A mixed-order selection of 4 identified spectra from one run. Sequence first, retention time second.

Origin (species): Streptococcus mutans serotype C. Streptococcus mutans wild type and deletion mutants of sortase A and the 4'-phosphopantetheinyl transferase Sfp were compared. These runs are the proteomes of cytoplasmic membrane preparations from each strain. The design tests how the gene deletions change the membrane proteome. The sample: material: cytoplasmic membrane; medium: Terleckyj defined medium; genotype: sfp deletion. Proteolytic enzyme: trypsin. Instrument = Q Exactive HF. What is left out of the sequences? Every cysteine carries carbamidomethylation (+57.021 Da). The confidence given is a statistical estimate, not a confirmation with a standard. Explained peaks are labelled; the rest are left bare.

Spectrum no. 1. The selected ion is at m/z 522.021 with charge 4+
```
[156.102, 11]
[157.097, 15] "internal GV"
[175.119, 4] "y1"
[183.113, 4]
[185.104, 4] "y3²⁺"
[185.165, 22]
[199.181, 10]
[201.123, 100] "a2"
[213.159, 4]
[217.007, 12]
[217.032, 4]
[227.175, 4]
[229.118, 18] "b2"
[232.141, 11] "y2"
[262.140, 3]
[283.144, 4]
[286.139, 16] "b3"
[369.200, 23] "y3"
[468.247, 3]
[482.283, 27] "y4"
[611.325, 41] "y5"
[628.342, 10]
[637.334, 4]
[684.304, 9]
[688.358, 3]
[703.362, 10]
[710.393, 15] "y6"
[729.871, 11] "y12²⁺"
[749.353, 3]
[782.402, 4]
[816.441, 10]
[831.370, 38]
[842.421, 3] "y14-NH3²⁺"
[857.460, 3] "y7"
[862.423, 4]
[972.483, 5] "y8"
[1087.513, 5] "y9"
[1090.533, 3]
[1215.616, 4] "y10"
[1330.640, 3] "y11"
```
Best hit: DLGVEIKDKDDFVEIHGR [99%]
Eluted at 57.0 min

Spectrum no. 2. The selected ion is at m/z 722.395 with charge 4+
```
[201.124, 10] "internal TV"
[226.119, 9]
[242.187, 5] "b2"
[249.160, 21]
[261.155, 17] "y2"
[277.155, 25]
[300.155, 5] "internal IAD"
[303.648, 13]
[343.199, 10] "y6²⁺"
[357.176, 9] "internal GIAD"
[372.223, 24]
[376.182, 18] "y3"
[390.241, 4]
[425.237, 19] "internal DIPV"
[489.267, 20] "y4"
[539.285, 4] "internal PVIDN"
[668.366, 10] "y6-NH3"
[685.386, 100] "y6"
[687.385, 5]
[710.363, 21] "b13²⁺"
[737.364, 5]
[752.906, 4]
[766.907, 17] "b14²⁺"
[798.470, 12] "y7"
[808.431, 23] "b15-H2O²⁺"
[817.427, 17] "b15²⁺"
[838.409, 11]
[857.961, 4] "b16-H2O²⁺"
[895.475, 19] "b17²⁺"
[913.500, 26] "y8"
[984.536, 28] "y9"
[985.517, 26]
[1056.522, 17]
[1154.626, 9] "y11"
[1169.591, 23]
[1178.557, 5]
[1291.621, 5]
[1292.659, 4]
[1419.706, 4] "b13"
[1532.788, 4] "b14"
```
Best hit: LKDLGYYHSTLAGLTVGIADIPVIDNK [99%]
Likely also present: YLLAFTSFMPQK/2 at m/z 723.38, with b2 at 277.155; y3 at 372.223; b3 at 390.241; y6 at 737.364; y7 at 838.409; y9 at 1056.522
Eluted at 105.7 min

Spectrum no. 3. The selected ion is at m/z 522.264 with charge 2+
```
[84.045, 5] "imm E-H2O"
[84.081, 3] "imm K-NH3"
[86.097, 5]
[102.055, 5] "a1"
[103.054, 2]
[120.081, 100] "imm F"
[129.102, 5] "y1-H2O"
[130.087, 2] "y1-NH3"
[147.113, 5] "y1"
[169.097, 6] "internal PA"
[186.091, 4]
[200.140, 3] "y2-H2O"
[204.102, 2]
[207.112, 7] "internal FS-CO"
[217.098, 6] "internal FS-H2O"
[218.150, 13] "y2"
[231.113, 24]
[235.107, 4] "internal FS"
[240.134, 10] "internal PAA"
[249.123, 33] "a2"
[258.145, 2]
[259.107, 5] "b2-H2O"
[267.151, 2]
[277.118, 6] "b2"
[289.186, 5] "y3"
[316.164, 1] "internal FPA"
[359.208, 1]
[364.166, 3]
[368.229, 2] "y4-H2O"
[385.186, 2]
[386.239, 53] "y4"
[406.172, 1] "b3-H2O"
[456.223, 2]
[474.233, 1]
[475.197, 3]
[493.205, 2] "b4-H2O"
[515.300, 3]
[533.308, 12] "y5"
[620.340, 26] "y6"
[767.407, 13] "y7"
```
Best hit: EFFSFPAAK [99%]
Eluted at 74.2 min

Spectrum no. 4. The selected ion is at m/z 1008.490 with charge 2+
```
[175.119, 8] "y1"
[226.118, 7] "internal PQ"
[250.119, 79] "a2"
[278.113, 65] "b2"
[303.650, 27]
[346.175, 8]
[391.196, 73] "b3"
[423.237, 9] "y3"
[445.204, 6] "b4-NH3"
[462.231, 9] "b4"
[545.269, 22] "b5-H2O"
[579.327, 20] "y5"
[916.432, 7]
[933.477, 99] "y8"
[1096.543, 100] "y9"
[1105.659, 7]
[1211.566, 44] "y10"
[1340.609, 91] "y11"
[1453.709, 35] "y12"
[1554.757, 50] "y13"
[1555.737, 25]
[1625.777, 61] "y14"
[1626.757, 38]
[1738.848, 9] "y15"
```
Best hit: NYIATIEDYPQEGVTFR [99%]
Eluted at 89.6 min